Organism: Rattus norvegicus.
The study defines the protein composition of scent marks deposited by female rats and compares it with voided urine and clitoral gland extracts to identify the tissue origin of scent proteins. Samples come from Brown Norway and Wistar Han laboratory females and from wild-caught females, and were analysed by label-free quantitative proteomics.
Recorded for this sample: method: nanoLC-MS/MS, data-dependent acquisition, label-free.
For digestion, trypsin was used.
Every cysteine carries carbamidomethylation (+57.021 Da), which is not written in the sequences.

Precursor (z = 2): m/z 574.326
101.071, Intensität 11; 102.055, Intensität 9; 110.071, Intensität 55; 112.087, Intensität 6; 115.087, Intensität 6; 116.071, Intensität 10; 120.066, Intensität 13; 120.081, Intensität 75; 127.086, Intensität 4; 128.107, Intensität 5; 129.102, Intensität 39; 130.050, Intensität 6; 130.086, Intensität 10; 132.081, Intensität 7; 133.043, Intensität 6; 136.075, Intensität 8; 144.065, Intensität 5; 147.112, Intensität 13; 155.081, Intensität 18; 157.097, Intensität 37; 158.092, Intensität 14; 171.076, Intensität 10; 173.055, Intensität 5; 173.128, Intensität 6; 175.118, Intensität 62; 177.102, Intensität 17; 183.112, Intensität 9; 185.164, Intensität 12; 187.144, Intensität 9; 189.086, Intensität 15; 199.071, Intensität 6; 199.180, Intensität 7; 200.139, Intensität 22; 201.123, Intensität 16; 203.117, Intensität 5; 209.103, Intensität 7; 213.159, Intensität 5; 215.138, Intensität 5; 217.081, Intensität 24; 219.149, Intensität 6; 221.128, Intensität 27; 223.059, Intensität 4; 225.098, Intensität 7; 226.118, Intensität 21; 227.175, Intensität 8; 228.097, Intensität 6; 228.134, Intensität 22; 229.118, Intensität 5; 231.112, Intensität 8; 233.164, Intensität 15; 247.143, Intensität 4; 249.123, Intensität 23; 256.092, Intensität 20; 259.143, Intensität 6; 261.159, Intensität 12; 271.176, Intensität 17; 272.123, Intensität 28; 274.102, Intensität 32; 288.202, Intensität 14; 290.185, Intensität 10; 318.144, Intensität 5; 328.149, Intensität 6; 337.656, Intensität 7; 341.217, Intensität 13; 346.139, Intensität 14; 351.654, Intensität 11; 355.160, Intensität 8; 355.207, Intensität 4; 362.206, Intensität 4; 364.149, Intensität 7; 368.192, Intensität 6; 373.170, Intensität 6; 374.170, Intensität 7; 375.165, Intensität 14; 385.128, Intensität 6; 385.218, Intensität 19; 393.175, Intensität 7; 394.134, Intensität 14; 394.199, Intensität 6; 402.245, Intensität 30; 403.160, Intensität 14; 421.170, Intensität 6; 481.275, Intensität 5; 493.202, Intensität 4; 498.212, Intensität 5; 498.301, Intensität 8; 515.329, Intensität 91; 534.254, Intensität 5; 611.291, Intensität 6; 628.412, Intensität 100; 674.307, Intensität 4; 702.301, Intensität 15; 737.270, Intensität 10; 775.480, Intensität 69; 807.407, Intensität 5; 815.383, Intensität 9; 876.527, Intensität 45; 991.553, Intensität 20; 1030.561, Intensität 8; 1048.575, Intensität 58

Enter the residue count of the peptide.
Number of residues: 10.

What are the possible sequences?
VGDTFILNLR (secure, 99%)

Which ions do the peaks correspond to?
175.12 [y1 +R] | 288.20 [y2 +L] | 402.25 [y3 +N] | 515.33 [y4 +L] | 628.41 [y5 +I] | 775.48 [y6 +F] | 876.53 [y7 +T] | 991.55 [y8 +D] | 1048.58 [y9 +G] | 157.10 [b2 +VG] | 272.12 [b3 +D] | 373.17 [b4 +T] | 158.09 [y1-NH3] | 271.18 [y2-NH3] | 385.22 [y3-NH3] | 498.30 [y4-NH3] | 1030.56 [y9-H2O] | 355.16 [b4-H2O] | 129.10 [a2] | 173.06 [int(GD)] | 189.09 [int(DT-CO)] | 199.07 [int(DT-H2O)] | 199.18 [int(IL-CO)] | 200.14 [int(LN-CO)] | 217.08 [int(DT)] | 221.13 [int(TF-CO)] | 227.18 [int(IL)] | 228.13 [int(LN)] | 231.11 [int(TF-H2O)] | 233.16 [int(FI-CO)] | 249.12 [int(TF)] | 256.09 [int(GDT-H2O)] | 261.16 [int(FI)] | 274.10 [int(GDT)] | 341.22 [int(ILN)] | 346.14 [int(DTF-H2O)] | 362.21 [int(TFI)] | 364.15 [int(DTF)] | 421.17 [int(GDTF)] | 112.09 [imm. R-NH3] | 120.08 [imm. F]

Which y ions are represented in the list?
y1, y2, y3, y4, y5, y6, y7, y8 and y9.